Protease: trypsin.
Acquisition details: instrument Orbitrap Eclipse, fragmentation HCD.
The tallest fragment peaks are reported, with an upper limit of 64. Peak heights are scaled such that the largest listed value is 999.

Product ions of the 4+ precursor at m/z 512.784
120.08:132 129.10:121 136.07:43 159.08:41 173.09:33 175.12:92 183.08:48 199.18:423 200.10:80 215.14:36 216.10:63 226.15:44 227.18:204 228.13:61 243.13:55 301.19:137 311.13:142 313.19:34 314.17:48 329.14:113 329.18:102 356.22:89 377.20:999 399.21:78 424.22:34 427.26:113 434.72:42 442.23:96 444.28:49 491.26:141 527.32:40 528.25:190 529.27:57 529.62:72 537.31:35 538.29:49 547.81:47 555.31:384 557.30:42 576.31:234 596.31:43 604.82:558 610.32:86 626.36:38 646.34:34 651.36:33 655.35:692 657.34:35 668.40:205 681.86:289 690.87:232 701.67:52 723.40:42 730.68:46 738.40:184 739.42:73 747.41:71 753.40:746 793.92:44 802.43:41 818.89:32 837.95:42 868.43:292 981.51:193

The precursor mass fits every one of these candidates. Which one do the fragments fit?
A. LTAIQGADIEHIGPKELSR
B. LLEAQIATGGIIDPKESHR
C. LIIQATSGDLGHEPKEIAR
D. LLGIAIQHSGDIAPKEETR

Result: B, LLEAQIATGGIIDPKESHR.

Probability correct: 99%
Peak assignments:
  159.08 internal-TG
  173.09 internal-AT
  175.12 y1
  199.18 a2
  200.10 internal-AQ
  215.14 internal-LE-CO
  216.10 internal-TGG
  226.15 internal-PK
  227.18 b2
  228.13 internal-GGI
  243.13 internal-LE
  311.13 internal-EAQ-H2O
  313.19 internal-AQI
  314.17 internal-LEA
  329.14 internal-EAQ
  329.18 internal-TGGI
  356.22 b3
  377.20 y6++
  399.21 y3
  427.26 b4
  434.72 y7++
  442.23 internal-LEAQ
  491.26 y8++
  527.32 a5
  528.25 y4
  537.31 b5-H2O
  538.29 b5-NH3
  547.81 y9++
  555.31 b5
  576.31 y10++
  596.31 y11-NH3++
  604.82 y11++
  646.34 y12-H2O++
  655.35 y12++
  668.40 b6
  681.86 y13-H2O++
  690.87 y13++
  738.40 y14-H2O++
  747.41 y14++
  753.40 y6
  802.43 y15-H2O++
  837.95 y16-H2O++
  868.43 y7
  981.51 y8